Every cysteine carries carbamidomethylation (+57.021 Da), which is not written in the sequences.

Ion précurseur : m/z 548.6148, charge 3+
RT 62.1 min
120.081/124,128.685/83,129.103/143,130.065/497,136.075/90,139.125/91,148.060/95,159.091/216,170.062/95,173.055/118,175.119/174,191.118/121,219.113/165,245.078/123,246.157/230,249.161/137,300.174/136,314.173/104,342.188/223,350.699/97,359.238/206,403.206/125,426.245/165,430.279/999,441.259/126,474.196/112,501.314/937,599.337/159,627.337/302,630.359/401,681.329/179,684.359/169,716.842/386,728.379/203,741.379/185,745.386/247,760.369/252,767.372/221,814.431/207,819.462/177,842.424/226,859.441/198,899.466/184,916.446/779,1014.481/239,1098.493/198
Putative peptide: GQRVWTGGGDEAALAR
Estimated confidence: 0.99
Modifications: none; Elemental formula: C69H110N24O23; Calculated mass: 1642.8176 Da; Matched intensity: 59%; Backbone bonds with an ion: 13 of 15; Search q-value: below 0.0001; Measured neutral mass: 1642.823 Da; Residues whose order the peaks leave open: G1-R3
Peak labels:
159.091	imm W
173.055	int(GD)
175.119	y1
245.078	int(DE)
246.157	y2
314.173	b5^2+
342.188	b3
359.238	y3
430.279	y4
441.259	b4
501.314	y5
627.337	b5
630.359	y6
728.379	b6
745.386	y7
814.431	a8
842.424	b8
859.441	y9
916.446	y10
1014.481	b10

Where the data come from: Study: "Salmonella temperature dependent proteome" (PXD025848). Organism of origin: Salmonella enterica subsp. enterica serovar Typhimurium str. 14028S. Late-log cells lysed in 9.3 M urea; DTT reduction, iodoacetamide alkylation, LysC/trypsin digestion; nano-LC on PepMap C18 (50 cm, 180 min gradient) with Q Exactive Plus, data-dependent MS/MS, label-free quantification. The sample: strain: 14028s (NCTC 12023); genotype: wild type; material: whole cell lysate; treatment: growth temperature 20 °C; medium: LB medium. Digestion of the proteins employed trypsin.